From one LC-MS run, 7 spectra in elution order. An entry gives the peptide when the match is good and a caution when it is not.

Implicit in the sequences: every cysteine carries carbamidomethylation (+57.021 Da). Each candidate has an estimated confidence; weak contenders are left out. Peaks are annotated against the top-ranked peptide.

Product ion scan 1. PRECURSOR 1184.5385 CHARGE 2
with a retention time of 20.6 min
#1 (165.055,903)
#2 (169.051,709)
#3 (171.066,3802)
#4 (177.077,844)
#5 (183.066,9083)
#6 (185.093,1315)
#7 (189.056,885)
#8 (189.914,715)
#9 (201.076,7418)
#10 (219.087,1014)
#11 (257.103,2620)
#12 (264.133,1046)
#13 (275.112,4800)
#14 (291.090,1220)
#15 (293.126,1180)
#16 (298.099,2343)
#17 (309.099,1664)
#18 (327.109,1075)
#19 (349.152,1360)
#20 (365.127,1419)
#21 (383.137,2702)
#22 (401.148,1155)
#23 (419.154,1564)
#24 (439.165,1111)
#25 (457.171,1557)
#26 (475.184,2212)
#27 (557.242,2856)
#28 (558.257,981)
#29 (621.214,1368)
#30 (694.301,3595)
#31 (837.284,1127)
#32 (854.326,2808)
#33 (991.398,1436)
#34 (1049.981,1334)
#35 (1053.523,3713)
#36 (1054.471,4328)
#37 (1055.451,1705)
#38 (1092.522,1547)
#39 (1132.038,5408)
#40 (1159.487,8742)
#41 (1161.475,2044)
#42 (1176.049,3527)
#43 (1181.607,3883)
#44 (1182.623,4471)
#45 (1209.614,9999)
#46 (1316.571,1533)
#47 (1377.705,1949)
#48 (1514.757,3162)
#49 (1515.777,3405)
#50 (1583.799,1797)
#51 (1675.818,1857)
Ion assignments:
- 557.242: y4
- 694.301: y5
- 854.326: y6
- 991.398: y7
- 1159.487: y9
- 185.093: b2
- 1053.523: b10
- 1209.614: b12
- 1377.705: b14
- 1514.757: b15
- 1132.038: b20 2+
- 264.133: b3-H2O
- 1092.522: b11-H2O
- 1176.049: parent-NH3 2+
Putative peptide: SPPVCAGRVEGVPAHCHCYKS
Confidence: 90%
Also possible: n/a
Modifications: only the fixed ones
Mass error: -2.0 ppm
Precursor neutral mass: 2367.062 Da

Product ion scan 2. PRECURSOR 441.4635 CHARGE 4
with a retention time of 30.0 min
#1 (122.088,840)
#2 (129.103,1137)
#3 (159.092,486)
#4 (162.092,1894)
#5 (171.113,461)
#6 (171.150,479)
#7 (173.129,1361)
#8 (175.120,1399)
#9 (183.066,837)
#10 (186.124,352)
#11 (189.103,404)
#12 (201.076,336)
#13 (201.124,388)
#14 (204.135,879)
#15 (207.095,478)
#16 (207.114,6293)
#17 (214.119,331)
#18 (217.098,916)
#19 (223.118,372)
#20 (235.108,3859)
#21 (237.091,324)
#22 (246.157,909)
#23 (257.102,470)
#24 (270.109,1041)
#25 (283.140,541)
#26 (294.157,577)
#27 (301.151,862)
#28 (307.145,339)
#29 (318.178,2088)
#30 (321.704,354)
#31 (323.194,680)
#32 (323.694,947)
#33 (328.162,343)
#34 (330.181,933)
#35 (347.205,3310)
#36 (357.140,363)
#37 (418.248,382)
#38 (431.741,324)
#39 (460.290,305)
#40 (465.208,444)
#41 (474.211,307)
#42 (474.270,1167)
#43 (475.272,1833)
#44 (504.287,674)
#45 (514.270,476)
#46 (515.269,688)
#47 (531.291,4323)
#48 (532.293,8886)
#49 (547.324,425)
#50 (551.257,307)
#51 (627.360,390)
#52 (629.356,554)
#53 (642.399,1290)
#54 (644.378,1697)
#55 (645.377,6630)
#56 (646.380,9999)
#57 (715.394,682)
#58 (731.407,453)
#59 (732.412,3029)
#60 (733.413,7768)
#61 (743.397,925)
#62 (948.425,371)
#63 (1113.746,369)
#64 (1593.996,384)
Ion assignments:
- 175.120: y1
- 246.157: y2
- 347.205: y3
- 460.290: y4
- 547.324: y5
- 474.211: b7 2+
- 551.257: b9 2+
- 330.181: y3-NH3
- 223.118: b3-NH3 2+
- 465.208: b7-H2O 2+
- 159.092: imm W
Putative peptide: KWFHCSTPGDSLTAR
Confidence: 90%
Also possible: n/a
Modifications: only the fixed ones
Mass error: -0.4 ppm
Precursor neutral mass: 1761.825 Da

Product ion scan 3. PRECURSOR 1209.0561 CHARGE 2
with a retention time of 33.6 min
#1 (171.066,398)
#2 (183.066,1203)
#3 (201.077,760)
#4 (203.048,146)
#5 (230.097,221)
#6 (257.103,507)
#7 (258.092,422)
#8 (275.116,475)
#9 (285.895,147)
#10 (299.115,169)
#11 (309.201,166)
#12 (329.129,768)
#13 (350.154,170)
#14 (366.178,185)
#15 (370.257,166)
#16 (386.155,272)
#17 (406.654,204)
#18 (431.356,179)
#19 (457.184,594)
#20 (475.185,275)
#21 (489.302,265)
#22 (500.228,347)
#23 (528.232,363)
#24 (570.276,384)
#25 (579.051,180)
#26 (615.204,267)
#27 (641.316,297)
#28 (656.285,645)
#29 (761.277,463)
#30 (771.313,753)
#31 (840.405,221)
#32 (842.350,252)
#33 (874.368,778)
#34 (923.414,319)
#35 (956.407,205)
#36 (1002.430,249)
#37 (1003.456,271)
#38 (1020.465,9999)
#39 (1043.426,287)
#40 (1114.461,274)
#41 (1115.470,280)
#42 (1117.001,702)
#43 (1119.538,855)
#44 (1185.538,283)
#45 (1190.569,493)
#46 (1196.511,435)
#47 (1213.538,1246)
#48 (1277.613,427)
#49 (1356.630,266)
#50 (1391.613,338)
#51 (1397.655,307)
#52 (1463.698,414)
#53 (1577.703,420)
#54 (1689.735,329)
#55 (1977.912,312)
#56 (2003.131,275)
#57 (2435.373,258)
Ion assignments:
- 489.302: y4
- 923.414: y8
- 1020.465: y9
- 1119.538: y10
- 1190.569: y11
- 1277.613: y12
- 1577.703: y15
- 1117.001: y22 2+
- 570.276: b6
- 641.316: b7
- 840.405: b9
- 1397.655: b15
- 1003.456: y9-NH3
- 230.097: internal PC-CO
- 258.092: internal PC
- 329.129: internal APC
Putative peptide: LAPCAGAAQDANSAVPGGCCTQIK
Confidence: 90%
Also possible: n/a
Modifications: only the fixed ones
Mass error: +1.8 ppm
Precursor neutral mass: 2416.098 Da

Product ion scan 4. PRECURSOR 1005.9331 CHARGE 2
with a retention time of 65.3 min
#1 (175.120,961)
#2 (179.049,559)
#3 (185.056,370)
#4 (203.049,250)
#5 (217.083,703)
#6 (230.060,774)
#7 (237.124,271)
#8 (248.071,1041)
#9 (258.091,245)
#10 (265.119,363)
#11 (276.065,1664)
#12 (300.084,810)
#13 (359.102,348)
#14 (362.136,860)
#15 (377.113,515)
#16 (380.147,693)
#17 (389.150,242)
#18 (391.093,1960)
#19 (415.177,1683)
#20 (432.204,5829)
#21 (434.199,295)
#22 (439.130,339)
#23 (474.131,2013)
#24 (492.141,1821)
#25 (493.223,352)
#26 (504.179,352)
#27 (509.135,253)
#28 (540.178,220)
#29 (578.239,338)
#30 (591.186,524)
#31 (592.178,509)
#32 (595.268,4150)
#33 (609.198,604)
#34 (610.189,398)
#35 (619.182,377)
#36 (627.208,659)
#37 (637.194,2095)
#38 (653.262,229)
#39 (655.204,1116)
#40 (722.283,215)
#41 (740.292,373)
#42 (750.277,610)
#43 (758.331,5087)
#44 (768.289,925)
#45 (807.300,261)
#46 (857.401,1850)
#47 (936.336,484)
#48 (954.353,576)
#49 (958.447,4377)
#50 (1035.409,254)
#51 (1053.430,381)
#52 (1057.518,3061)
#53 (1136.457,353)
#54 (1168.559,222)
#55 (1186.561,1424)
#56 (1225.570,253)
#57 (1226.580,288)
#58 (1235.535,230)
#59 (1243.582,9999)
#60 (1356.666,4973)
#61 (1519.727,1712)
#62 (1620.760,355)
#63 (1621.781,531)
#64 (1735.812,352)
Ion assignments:
- 175.120: y1
- 1243.582: y9
- 1356.666: y10
- 1519.727: y11
- 217.083: b2
- 492.141: b4
- 655.204: b5
- 768.289: b6
- 1225.570: y9-H2O
- 474.131: b4-H2O
- 637.194: b5-H2O
- 750.277: b6-H2O
- 627.208: a5
- 740.292: a6
- 439.130: internal DCY
- 1226.580: y9-H2O 13C
Putative peptide: SEDCYLICFDFTRER
Confidence: 65%
Also possible: SECDYLICFDFTRER (confidence 25%)
The order of two neighbouring residues is in doubt.
Precursor neutral mass: 2009.852 Da

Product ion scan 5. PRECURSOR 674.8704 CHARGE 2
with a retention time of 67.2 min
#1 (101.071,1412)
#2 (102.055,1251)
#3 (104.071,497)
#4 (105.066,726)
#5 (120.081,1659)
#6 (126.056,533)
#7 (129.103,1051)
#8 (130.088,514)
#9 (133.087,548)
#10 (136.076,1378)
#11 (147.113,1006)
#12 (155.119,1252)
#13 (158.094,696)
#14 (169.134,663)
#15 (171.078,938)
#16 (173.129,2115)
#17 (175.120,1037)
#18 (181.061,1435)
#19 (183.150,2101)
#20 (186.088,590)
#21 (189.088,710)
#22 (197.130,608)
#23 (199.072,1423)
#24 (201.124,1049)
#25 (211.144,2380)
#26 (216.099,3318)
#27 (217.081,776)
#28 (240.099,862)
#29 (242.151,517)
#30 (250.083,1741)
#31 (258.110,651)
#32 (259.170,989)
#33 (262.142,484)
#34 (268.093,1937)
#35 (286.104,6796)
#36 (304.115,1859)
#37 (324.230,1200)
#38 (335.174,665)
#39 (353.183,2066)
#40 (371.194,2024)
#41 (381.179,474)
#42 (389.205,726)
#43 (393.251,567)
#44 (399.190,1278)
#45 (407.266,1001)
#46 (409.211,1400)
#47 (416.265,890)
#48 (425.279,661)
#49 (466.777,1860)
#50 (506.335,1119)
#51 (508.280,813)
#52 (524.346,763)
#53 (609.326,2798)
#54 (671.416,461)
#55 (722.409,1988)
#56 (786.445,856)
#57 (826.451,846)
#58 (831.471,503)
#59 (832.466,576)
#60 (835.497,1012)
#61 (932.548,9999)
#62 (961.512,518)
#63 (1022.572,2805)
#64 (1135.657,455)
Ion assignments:
- 147.113: y1
- 262.142: y2
- 409.211: y3
- 508.280: y4
- 609.326: y5
- 722.409: y6
- 835.497: y7
- 932.548: y8
- 466.777: y8 2+
- 217.081: b2
- 304.115: b3
- 129.103: y1-H2O
- 130.088: y1-NH3
- 199.072: b2-H2O
- 286.104: b3-H2O
- 399.190: b4-H2O
- 102.055: a1
- 189.088: a2
- 173.129: internal SI-CO
- 183.150: internal IP-CO
- 201.124: internal SI
- 211.144: internal IP
- 324.230: internal IPL
- 425.279: internal PLIT
- 524.346: internal PLITV
- 671.416: internal PLITVF
- 120.081: imm F
Putative peptide: ESSIPLITVFDK
Confidence: 99%
Also possible: n/a
Modifications: none
Mass error: -1.7 ppm
Precursor neutral mass: 1347.726 Da

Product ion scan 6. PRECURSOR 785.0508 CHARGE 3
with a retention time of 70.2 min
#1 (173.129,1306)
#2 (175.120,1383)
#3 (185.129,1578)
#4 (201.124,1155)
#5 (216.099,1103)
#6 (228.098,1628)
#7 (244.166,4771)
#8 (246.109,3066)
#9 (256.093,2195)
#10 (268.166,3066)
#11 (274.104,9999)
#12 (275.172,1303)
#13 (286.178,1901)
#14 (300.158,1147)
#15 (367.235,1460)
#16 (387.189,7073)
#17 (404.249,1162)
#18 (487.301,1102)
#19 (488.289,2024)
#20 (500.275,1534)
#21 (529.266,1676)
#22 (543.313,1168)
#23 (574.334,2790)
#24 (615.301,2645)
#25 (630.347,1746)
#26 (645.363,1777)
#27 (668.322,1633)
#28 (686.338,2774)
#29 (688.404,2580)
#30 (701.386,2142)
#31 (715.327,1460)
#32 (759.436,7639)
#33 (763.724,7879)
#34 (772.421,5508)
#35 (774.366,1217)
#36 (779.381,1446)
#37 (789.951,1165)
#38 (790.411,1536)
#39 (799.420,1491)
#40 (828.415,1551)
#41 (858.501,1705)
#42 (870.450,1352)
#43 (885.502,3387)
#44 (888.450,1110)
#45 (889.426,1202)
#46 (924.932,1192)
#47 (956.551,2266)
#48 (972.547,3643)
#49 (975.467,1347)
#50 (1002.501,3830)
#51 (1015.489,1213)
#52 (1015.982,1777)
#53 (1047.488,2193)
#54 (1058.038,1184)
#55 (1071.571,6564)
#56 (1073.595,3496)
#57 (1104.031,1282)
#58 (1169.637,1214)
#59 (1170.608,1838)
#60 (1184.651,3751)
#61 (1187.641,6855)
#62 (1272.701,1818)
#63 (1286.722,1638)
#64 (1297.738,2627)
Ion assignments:
- 404.249: y4
- 790.411: y14 2+
- 774.366: b6
- 889.426: b14 2+
- 924.932: b15 2+
- 975.467: b16 2+
- 1047.488: b18 2+
- 1104.031: b19 2+
- 487.301: y5-H2O
- 630.347: y7-NH3
- 763.724: parent-CH4SO 3+
- 779.381: parent-NH3 3+
Putative peptide: RQNM(ox)LDEIEREFEAATSGLK
Confidence: 90%
Also possible: n/a
Modifications: oxidation on M4
Mass error: -3.1 ppm
Precursor neutral mass: 2352.131 Da

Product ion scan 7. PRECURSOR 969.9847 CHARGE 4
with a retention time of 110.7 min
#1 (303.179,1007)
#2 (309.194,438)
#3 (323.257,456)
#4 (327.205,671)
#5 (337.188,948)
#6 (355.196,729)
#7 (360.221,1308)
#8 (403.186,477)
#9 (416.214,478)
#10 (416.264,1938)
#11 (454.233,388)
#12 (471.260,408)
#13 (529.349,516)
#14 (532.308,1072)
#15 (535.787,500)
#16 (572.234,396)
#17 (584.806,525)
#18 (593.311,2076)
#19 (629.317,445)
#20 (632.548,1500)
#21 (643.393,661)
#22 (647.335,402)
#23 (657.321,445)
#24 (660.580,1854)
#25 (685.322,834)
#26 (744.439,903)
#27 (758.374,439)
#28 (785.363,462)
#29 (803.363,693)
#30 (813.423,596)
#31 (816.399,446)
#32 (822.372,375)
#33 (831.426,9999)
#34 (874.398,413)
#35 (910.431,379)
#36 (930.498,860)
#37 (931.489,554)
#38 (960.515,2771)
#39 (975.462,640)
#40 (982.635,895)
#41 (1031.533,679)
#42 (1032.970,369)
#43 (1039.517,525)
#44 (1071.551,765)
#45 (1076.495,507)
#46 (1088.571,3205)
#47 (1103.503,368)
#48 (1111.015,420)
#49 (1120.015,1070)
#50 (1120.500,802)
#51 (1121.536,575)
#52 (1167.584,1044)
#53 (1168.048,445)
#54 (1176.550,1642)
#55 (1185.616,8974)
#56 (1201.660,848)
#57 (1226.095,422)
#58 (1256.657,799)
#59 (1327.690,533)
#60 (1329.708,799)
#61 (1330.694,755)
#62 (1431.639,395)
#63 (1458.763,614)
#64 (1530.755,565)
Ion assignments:
- 532.308: y5
- 647.335: y6
- 831.426: y8
- 416.214: y8 2+
- 930.498: y9
- 1031.533: y10
- 1088.571: y11
- 1185.616: y12
- 593.311: y12 2+
- 1256.657: y13
- 1327.690: y14
- 403.186: b4
- 803.363: b8
- 1530.755: b15
- 816.399: b16 2+
- 1120.015: b22 2+
- 1176.550: b23 2+
- 1226.095: b24 2+
- 629.317: y6-H2O
- 813.423: y8-H2O
- 1071.551: y11-NH3
- 535.787: y11-H2O 2+
- 1167.584: y12-H2O
- 584.806: y12-NH3 2+
- 785.363: b8-H2O
- 1111.015: b22-H2O 2+
- 1168.048: b23-NH3 2+
- 327.205: internal NLV
- 355.196: internal PGTV
- 471.260: internal KNDL
- 572.234: internal PSDSAN
Putative peptide: SISDPTTTAADKNDLTFDSSGNLVVAAPGTVPSDSANIK
Confidence: 90%
Also possible: n/a
Modifications: none
Mass error: +4.8 ppm
Protein: Flagellar hook protein FlgE (flgE-1, Q885A0)
Precursor neutral mass: 3875.910 Da

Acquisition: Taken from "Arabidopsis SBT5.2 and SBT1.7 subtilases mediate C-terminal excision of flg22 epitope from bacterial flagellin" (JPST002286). The study sought Arabidopsis apoplastic proteases that cleave bacterial flagellin at the C-terminus of the flg22 epitope. Proteins secreted into submerged culture medium were separated by native two-dimensional electrophoresis, active gel pieces were found with a fluorescence-quenching substrate and identified by in-gel digestion proteomics. Flagellin digests made with medium from wild-type and subtilase mutant plants were compared, and the leaf apoplast proteome was compared with the submerged culture medium proteome. Apoplastic fluid or o-chlorophenol-extracted culture medium proteins (or gel pieces) reduced with TCEP, alkylated, Lys-C/trypsin digested, C18 desalted; flagellin digests extracted without trypsin. Nano-LC C18, Q Exactive DDA, HCD top10. Sample details: organism: Arabidopsis thaliana; strain: Columbia; material: submerged culture medium; genotype: wild type; medium: B5 liquid medium with 1% sucrose; extract: Lys-C/trypsin digest. Cleavage enzyme: trypsin. Instrument: Q Exactive (fragmentation by HCD).